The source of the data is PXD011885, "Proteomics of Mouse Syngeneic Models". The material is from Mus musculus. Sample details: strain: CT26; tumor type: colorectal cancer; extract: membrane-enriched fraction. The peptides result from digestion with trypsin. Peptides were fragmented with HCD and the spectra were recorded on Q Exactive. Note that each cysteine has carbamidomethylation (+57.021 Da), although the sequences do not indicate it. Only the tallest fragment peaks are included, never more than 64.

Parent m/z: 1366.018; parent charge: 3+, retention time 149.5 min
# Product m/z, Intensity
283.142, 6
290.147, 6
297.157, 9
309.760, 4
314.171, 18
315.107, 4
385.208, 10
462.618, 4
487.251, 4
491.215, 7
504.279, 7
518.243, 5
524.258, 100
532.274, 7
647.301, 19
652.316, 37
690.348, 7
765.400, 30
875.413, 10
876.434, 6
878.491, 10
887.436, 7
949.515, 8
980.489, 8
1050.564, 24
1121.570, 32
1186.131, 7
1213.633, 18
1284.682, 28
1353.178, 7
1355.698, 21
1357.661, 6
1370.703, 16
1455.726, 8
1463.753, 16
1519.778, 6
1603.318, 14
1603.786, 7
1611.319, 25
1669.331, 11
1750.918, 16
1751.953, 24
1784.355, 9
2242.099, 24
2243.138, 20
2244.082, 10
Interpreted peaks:
290.147 y2 +DR
524.258 y4 +PH
652.316 y5 +Q
765.400 y6 +L
878.491 y7 +L
949.515 y8 +A
1050.564 y9 +T
1213.633 y10 +Y
1284.682 y11 +A
1355.698 y12 +A
1750.918 y16
2242.099 y21
1121.570 y21^2
1611.319 y30^2
314.171 b3 +ALE
385.208 b4 +A
532.274 b5 +F
647.301 b6 +D
875.413 b8 +LD
1357.661 b12
504.279 a5
283.142 int. PAN
297.157 int. PAQ
491.215 int. FDLD
Best match: ALEAFDLDPAQWGVNVQPYSGSPANLAAYTALLQPHDR
Reliability: 0.90
Modifications: none | Molecular formula: C185H275N49O57 | Intensity explained: 70% | Bonds covered: 18 of 37 | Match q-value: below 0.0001 | Source protein: Serine hydroxymethyltransferase, mitochondrial (Shmt2, Q9CZN7) | Protein positions: 123-160 | Species: Mus musculus